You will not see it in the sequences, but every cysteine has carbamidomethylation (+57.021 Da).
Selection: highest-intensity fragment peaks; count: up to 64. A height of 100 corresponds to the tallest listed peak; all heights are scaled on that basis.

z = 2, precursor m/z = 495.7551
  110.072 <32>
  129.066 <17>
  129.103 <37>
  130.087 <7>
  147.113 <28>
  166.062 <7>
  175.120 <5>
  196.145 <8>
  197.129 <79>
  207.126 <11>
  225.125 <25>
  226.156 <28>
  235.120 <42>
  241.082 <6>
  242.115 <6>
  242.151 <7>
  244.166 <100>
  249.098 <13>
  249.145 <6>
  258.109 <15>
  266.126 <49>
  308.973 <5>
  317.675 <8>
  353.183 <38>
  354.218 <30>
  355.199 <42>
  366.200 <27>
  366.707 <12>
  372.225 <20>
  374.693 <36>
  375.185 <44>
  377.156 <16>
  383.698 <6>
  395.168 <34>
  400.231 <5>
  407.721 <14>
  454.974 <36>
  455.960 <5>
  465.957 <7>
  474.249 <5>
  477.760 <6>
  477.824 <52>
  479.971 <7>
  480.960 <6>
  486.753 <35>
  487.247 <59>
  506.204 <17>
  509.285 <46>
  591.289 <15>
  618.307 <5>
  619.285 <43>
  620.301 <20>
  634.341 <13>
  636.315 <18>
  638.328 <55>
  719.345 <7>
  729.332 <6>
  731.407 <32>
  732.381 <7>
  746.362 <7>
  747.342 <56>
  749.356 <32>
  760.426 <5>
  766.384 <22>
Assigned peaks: 147.113 is y1 +K; 244.166 is y2 +P; 372.225 is y3 +Q; 509.285 is y4 +H; 638.328 is y5 +E; 766.384 is y6 +Q; 383.698 is y6^2; 225.125 is b2 +[Gln->pyro-Glu]-QI; 353.183 is b3 +Q; 619.285 is b5 +EH; 747.342 is b6 +Q; 129.103 is y1-H2O; 130.087 is y1-NH3; 226.156 is y2-H2O; 355.199 is y3-NH3; 749.356 is y6-NH3; 374.693 is y6-H2O^2; 375.185 is y6-NH3^2; 729.332 is b6-H2O; 197.129 is a2; 591.289 is a5; 719.345 is a6; 486.753 is p-H2O^2; 242.151 is IQ internal; 258.109 is QE internal; 266.126 is HQ internal; 377.156 is QEH-H2O internal; 395.168 is QEH internal; 110.072 is H immonium
Likeliest peptide: [Gln->pyro-Glu]-QIQEHQPK
Match probability: 99%
Modifications: cyclisation to pyroglutamate on the N-terminus
Theoretical neutral mass: 989.4930 Da
Protein match: Ribonuclease P protein subunit p40 (RPP40, O75818)
Measured neutral mass: 989.496 Da

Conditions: Species: Homo sapiens. How were the ions fragmented? By HCD.